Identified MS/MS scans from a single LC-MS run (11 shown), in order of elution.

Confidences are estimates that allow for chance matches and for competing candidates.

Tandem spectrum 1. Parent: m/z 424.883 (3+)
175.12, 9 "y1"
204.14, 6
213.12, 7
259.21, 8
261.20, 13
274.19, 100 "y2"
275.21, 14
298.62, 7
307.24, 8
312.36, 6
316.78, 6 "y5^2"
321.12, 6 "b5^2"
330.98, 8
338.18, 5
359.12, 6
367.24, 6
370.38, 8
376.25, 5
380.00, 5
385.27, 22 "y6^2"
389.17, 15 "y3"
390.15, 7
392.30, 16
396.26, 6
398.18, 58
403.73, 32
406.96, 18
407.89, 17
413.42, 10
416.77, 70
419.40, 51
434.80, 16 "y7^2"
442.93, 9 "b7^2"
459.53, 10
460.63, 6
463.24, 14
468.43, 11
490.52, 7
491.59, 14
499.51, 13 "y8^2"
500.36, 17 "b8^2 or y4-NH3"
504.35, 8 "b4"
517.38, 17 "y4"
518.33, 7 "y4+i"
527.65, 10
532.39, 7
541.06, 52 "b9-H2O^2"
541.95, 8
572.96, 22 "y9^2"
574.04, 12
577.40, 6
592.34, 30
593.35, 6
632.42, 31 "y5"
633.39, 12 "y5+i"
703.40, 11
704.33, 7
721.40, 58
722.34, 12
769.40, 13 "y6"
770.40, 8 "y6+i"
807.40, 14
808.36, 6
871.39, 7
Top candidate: KM(ox)EVHDKDVR [99%]

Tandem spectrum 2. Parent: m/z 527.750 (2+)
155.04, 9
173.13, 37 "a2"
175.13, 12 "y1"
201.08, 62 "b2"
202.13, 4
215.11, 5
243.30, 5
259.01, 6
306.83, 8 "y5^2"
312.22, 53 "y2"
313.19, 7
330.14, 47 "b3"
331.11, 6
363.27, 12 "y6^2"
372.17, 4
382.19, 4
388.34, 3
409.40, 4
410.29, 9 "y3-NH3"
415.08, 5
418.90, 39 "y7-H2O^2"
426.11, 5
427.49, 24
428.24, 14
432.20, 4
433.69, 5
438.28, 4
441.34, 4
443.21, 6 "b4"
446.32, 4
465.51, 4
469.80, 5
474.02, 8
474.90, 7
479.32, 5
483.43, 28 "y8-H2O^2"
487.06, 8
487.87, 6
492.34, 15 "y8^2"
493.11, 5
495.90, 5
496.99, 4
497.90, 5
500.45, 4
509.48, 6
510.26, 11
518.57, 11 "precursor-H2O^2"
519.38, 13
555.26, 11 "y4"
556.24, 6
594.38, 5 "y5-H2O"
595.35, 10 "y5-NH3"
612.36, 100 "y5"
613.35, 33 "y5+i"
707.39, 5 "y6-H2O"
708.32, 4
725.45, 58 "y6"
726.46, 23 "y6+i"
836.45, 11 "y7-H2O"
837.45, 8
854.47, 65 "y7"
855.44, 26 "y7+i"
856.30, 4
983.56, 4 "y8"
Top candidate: AEELGQDHR [99%]

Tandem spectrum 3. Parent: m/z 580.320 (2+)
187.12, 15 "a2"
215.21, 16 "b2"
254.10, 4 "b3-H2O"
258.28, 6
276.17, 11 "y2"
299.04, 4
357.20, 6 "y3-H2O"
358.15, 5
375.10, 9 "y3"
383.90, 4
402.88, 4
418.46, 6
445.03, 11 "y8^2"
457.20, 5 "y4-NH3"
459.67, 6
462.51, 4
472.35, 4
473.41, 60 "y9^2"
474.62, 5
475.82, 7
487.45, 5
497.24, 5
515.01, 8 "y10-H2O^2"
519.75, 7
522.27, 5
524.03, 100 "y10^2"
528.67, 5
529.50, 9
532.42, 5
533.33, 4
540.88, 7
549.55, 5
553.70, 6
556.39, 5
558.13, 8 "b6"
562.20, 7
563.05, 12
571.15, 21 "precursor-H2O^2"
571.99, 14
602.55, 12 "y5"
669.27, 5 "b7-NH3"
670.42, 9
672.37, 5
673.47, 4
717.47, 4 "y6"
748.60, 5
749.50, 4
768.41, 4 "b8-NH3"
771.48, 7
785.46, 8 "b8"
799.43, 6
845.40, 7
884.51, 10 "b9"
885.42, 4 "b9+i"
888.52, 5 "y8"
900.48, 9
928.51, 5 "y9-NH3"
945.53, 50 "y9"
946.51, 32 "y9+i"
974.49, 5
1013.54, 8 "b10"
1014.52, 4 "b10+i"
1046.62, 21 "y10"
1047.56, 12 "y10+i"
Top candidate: LTGGNDKVVEK [99%]

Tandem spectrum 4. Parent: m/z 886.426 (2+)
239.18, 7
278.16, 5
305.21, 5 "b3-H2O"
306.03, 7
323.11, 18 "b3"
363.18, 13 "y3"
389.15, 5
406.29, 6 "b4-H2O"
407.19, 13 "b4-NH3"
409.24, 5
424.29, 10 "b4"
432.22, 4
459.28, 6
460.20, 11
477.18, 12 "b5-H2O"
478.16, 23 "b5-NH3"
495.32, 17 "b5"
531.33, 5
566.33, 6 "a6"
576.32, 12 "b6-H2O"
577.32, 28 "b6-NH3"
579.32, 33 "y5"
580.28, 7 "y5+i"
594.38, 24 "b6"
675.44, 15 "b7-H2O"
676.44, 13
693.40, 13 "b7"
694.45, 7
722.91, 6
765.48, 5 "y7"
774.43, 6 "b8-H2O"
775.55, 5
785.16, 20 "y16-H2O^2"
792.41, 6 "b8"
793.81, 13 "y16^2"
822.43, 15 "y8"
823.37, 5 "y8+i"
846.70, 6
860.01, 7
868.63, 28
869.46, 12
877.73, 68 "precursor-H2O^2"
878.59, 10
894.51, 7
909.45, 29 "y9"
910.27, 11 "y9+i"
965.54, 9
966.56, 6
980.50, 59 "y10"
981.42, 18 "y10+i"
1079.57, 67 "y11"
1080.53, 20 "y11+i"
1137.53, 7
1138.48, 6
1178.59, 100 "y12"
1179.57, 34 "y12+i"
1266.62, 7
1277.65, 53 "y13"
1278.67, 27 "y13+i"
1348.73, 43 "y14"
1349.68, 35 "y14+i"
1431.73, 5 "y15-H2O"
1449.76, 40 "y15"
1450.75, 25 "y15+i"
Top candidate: QGHTAVVVASGADSEMGR [99%]

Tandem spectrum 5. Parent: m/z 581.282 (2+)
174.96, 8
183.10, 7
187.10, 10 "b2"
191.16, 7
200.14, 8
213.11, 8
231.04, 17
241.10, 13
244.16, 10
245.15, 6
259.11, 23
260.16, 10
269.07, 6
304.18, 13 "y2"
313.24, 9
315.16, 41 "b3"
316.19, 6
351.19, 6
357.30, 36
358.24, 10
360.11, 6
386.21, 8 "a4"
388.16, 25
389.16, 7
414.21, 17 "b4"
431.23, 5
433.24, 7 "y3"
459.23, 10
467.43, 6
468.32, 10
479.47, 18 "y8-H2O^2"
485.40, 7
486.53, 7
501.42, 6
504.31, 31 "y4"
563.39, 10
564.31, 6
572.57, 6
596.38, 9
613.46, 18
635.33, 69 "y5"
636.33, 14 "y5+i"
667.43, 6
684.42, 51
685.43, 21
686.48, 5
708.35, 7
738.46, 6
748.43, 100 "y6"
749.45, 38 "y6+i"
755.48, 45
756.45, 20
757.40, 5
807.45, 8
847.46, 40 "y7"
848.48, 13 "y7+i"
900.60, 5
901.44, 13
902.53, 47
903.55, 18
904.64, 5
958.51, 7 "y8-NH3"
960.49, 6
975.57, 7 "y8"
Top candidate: ADQVLMAEER [99%]

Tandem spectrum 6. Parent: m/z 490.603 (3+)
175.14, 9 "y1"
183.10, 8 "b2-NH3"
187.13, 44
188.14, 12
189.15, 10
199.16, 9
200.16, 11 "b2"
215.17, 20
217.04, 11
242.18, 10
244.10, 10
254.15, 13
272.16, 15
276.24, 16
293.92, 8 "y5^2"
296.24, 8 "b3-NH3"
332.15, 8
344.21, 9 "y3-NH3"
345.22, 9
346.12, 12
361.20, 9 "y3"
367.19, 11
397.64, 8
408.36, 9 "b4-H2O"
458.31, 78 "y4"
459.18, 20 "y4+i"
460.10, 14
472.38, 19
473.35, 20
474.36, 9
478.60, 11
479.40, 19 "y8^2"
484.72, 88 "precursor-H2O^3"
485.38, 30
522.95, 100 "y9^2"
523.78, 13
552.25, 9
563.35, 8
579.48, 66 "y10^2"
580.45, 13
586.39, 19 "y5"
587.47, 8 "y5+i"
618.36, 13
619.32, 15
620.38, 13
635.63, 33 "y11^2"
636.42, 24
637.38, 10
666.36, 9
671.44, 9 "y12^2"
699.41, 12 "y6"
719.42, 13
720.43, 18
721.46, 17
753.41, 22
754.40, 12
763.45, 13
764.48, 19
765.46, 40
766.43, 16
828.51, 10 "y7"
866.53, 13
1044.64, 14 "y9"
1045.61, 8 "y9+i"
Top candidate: QAIISEELKPGER [99%]

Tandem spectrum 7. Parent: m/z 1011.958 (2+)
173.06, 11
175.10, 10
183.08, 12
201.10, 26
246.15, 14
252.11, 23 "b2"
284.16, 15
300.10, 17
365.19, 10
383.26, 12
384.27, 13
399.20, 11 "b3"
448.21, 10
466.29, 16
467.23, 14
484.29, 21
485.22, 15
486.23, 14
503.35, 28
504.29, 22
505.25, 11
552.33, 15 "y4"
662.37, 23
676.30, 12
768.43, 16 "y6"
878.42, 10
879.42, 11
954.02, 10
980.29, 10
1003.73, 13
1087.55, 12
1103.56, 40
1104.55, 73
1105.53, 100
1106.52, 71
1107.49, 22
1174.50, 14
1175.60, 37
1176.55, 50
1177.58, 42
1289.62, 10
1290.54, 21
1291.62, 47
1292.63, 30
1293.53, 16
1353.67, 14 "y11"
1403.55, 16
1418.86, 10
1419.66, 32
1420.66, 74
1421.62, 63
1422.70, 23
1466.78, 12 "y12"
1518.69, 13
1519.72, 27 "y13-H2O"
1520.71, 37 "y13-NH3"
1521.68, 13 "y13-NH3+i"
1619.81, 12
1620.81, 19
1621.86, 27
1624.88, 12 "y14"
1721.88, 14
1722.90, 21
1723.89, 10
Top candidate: NHM(ox)SALTDQQISEFEEK [90%]

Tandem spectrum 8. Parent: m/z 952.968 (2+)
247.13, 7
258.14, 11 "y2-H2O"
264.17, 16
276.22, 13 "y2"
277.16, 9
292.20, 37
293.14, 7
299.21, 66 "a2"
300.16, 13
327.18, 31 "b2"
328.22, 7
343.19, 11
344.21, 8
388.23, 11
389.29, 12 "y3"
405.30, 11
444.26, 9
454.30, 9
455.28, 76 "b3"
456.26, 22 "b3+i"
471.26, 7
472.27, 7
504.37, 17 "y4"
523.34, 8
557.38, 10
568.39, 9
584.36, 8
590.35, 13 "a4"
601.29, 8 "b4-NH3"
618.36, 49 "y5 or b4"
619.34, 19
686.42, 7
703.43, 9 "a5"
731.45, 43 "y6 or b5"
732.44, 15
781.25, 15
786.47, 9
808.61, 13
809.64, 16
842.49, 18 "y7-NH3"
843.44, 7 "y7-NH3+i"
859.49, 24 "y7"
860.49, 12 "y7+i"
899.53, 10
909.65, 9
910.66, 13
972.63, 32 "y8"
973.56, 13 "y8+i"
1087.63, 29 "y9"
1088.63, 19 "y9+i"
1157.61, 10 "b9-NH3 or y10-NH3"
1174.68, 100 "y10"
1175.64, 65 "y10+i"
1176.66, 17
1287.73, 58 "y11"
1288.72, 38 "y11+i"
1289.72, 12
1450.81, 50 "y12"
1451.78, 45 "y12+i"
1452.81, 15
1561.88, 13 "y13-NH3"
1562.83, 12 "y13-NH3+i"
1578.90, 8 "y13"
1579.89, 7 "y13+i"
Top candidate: YYQYLSDLQLNDIEK [99%]

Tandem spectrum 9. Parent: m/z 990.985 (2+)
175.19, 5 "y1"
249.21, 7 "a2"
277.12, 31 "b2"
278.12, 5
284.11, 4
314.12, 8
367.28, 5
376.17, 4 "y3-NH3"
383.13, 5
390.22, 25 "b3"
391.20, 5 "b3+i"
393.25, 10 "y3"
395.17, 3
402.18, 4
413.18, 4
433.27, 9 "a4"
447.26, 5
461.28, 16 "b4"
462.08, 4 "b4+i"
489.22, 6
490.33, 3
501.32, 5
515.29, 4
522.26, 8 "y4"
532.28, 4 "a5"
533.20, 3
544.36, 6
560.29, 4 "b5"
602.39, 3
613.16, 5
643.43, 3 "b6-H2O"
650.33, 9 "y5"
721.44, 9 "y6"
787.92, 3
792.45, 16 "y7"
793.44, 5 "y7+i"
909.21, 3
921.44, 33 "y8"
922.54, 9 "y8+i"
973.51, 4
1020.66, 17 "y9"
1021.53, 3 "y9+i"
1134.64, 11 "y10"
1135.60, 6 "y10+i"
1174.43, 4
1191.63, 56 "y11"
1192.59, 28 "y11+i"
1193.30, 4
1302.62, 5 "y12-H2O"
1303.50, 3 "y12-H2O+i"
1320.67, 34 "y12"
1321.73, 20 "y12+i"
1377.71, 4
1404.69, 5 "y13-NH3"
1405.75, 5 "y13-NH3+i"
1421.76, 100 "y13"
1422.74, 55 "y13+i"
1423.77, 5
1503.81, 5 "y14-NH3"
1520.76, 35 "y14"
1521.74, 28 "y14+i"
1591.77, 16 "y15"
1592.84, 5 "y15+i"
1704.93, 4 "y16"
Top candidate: FELAVTEGNVEAAQEAFR [99%]

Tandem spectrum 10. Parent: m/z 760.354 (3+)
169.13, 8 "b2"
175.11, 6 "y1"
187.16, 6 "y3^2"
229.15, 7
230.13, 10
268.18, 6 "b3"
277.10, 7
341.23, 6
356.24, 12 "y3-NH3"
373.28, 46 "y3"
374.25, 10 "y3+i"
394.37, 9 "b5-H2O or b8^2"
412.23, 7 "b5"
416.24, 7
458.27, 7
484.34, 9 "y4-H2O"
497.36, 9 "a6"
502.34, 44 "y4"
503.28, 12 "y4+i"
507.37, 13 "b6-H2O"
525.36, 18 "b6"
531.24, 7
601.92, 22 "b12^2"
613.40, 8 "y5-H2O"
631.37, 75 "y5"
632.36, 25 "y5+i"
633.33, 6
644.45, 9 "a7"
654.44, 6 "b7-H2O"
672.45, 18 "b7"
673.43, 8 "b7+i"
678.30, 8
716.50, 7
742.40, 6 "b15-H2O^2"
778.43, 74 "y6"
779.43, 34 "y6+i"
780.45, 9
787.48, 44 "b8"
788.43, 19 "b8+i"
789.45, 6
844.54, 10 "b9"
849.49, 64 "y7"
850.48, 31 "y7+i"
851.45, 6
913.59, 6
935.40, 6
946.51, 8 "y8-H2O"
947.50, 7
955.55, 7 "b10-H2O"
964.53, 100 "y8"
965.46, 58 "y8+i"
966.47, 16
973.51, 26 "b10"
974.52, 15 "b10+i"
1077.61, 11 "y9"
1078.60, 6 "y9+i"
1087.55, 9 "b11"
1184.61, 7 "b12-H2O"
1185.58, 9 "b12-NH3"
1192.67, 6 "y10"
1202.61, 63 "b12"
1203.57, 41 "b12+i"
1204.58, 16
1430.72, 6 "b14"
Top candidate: APVGSIFDGENDLDAFEEPTR [98%]

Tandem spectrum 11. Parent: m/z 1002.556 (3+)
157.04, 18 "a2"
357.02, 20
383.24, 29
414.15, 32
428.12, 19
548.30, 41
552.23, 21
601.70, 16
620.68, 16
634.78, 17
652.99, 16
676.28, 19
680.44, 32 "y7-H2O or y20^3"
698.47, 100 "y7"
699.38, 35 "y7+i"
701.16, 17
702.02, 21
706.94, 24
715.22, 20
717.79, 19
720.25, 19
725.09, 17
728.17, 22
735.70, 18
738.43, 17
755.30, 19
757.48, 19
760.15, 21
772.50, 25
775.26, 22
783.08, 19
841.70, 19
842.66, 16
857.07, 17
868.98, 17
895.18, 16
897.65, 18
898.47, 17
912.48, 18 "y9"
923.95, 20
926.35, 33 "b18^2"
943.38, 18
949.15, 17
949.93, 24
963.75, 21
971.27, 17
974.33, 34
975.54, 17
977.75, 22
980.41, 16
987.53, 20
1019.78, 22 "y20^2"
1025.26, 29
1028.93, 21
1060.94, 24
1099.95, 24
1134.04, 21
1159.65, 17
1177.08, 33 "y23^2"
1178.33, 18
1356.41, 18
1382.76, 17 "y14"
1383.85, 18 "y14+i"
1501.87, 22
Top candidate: ALLDQLSQVVADQLENGGEITLPGVGKLK [90%]

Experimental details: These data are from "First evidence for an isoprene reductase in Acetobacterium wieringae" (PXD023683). Sample conditions: organism: enrichment culture (Acetobacterium wieringae and Comamonas sp.); material: cells; medium: H2/bicarbonate minimal medium; treatment: no isoprene; time: 10 days. Peptides were produced with trypsin as the protease. Fragmentation was carried out by HCD, with Orbitrap Fusion Lumos as the instrument. Low-resolution MS/MS; allow 0.5 m/z on fragment masses.